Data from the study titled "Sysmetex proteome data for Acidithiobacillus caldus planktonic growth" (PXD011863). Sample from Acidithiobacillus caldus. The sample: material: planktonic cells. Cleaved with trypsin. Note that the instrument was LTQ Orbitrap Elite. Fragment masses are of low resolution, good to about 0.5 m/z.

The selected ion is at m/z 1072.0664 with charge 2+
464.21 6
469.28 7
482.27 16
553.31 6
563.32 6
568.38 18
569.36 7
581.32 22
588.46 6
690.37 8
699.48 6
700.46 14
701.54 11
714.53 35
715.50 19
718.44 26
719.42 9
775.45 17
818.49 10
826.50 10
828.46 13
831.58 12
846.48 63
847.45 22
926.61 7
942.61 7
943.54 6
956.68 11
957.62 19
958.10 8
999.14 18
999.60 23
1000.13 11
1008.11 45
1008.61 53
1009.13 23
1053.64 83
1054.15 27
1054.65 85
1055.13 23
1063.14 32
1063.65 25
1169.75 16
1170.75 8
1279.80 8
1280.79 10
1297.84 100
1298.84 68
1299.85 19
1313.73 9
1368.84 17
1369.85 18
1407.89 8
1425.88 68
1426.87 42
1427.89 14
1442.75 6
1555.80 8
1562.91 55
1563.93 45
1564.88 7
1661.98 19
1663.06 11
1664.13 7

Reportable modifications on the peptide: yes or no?
No reportable modification.

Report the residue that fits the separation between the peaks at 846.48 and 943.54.
Between the peaks lies a gap of 97.06, matching proline (P), for which the residue mass is 97.05.

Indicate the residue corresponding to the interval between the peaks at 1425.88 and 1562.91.
They sit 137.03 apart, and that matches histidine (H) (residue mass 137.06).

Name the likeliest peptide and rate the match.
AGTHDVHGAPLGAEEIALTRK
Assignment confidence: 0.99
Close rivals: none close

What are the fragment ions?
m/z 588.46: y(5)
m/z 701.54: y(6)
m/z 1297.84: y(12)
m/z 1368.84: y(13)
m/z 1425.88: y(14)
m/z 1562.91: y(15)
m/z 1661.98: y(16)
m/z 831.58: y(16)^2
m/z 957.62: y(18)^2
m/z 1008.11: y(19)^2
m/z 482.27: b(5)
m/z 581.32: b(6)
m/z 718.44: b(7)
m/z 775.45: b(8)
m/z 846.48: b(9)
m/z 943.54: b(10)
m/z 1313.73: b(14)
m/z 1442.75: b(15)
m/z 1555.80: b(16)
m/z 942.61: y(8)-NH3
m/z 1279.80: y(12)-H2O
m/z 1280.79: y(12)-NH3
m/z 1407.89: y(14)-H2O
m/z 464.21: b(5)-H2O
m/z 563.32: b(6)-H2O
m/z 700.46: b(7)-H2O
m/z 828.46: b(9)-H2O
m/z 553.31: a(6)
m/z 690.37: a(7)
m/z 818.49: a(9)
m/z 999.14: b(20)^2 or y(19)-H2O^2
m/z 1063.14: precursor-H2O^2
m/z 719.42: b(7) iso1
m/z 847.45: b(9) iso1
m/z 1298.84: y(12) iso1
m/z 1369.85: y(13) iso1
m/z 1426.87: y(14) iso1
m/z 1563.93: y(15) iso1
m/z 1663.06: y(16) iso1

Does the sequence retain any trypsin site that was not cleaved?
missed=1; after R20.

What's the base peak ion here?
The ion y(12) gives the peak at m/z 1297.84; it corresponds to the last 12 residues (PLGAEEIALTRK), charge 1+.